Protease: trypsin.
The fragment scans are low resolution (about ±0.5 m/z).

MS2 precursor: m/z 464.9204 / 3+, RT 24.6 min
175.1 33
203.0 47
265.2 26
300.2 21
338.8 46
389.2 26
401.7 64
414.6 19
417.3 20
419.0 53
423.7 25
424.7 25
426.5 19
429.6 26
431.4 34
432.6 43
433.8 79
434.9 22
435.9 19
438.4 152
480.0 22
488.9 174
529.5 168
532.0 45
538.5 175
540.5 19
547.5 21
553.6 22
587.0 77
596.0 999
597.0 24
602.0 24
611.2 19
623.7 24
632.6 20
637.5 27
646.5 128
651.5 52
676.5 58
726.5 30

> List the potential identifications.
1. TTDVATKFPERK (confidence 0.99)

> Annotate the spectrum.
529.5: y4 | 676.5: y5 +F | 488.9: y8(2+) +ATK | 538.5: y9(2+) +V | 596.0: y10(2+) +D | 646.5: y11(2+) +T | 417.3: b4 | 300.2: b3-H2O